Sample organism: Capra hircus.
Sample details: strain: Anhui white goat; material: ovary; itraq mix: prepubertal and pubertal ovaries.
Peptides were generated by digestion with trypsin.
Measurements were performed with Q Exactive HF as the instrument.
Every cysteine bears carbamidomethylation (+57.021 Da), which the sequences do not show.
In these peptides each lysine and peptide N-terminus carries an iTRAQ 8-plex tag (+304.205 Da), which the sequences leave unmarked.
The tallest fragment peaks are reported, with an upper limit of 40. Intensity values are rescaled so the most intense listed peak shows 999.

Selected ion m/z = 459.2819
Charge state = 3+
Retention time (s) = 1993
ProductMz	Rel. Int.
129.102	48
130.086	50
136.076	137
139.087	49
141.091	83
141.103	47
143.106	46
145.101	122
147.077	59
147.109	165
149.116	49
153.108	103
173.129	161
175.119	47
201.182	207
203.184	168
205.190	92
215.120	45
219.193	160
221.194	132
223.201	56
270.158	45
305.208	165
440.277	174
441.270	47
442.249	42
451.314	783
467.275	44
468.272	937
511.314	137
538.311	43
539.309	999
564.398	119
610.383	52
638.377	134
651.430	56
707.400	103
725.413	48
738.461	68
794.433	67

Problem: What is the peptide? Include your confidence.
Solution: YAVSSIK
Chance of being right: 99%

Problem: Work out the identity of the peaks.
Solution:
* 451.314 = y1+
* 564.398 = y2+
* 651.430 = y3+
* 738.461 = y4+
* 468.272 = b1+
* 539.309 = b2+
* 638.377 = b3+
* 725.413 = b4+
* 707.400 = b4-H2O+
* 794.433 = b5-H2O+
* 440.277 = a1+
* 511.314 = a2+
* 610.383 = a3+
* 136.076 = immonium Y
* 305.208 = intact tag

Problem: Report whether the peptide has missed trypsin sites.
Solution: There are none.

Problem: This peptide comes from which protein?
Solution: Hepatocyte growth factor-regulated tyrosine kinase substrate (HGS, A0A8C2S6L2), residues 44 to 50.

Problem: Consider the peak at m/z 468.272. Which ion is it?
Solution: The signal at m/z 468.272 is annotated b1+: the first residue (Y), charge 1+.

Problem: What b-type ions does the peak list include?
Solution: b1, b2, b3 and b4.